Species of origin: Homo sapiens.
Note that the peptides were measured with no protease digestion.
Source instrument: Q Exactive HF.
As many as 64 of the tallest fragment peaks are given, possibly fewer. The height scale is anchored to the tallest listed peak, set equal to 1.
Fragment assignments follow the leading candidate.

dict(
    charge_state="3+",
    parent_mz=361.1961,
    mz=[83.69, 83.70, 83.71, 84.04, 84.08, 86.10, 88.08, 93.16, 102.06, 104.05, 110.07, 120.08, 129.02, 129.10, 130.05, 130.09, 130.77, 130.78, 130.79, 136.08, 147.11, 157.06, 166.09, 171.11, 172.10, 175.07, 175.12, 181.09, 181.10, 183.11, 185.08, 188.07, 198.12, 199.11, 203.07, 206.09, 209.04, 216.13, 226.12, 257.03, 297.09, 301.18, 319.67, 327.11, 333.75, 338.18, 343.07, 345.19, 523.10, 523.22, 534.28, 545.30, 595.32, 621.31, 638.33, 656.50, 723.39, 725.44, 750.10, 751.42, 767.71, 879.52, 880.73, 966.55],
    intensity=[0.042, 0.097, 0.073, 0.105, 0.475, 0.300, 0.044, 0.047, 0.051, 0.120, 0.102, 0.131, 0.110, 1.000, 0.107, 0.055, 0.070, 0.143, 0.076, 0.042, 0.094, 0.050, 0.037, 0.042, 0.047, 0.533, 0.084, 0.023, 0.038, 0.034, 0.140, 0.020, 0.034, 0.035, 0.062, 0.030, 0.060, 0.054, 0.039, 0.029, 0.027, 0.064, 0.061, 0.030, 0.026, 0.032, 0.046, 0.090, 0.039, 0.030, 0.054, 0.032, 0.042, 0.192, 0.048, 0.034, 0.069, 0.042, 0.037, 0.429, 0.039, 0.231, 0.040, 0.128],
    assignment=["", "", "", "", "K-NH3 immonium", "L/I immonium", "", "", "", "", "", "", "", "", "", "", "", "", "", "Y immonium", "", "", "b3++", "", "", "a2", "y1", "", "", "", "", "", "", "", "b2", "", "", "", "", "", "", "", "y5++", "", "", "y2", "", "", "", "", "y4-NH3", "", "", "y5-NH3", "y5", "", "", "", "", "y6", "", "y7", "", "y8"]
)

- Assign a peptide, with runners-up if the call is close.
  1. DSKLSGRYR (secure)

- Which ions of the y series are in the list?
  y1, y2, y5, y6, y7 and y8.

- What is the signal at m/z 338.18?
  Assignment for m/z 338.18: y2, i.e. the last 2 residues (YR), charge 1+.

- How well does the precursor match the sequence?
  Referenced to the computed m/z of 361.1965, the error is -1.0 ppm.